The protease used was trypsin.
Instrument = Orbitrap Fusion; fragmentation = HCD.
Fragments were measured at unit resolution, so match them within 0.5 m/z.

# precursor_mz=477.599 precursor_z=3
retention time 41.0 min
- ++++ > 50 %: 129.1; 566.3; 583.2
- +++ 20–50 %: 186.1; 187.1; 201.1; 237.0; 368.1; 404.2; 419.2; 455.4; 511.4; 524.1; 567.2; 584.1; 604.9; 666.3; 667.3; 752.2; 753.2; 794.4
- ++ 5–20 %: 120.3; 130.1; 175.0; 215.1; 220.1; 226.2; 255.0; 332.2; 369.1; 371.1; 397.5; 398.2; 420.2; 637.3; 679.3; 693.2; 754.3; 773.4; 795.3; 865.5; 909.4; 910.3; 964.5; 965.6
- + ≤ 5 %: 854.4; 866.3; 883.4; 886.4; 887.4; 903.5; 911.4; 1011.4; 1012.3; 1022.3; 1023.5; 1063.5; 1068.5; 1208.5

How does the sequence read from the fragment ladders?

With m/z 477.599 and charge 3+, the precursor has a neutral mass of 1429.775 Da.

The y ions, taken from the C-terminus, build up from water plus a proton (19.018):
y? 332.2: +313.2 = an unread stretch
y? 419.2: +87.0 = S
y? 566.3: +147.1 = F
y? 679.3: +113.0 = L/I
y? 794.4: +115.1 = D
y? 964.5: +170.1 = perhaps A + V, or G + L/I (order unknown)
y? 1063.5: +99.0 = V
From the final y ion to the whole peptide (MH+): 367.3 = an unread stretch

Take a proton (1.007) as the start and read the b series from the N-terminus:
b2 237.0: +236.0 = perhaps H + V (order unknown)
b3 368.1: +131.1 = M
b? 524.1: +156.0 = perhaps R, or G + V (order unknown)
b? 637.3: +113.2 = L/I
b? 752.2: +114.9 = D
b? 865.5: +113.3 = L/I

b 524.1 plus y 964.5 differs from the neutral mass plus two protons by 56.8 = G

That gives {236.0}MVGLDLFS{313.2}; these steps do not settle the rest. L stands for leucine or isoleucine, which have the same mass.

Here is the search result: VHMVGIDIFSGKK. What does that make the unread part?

Gap 236.0 -> VH (236.127)
Gap 313.2 -> GKK (313.211)
The whole peptide comes to 1429.775 Da, against 1429.775 measured.

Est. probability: 0.99
Fragment ions:
332.2 y3
419.2 y4
566.3 y5
679.3 y6
794.4 y7
397.5 y7 2+
964.5 y9
1063.5 y10
666.3 y12 2+
237.0 b2
368.1 b3
524.1 b5
637.3 b6
752.2 b7
865.5 b8
129.1 y1-H2O
420.2 y4 isotope
795.3 y7 isotope
866.3 b8 isotope
965.6 y9 isotope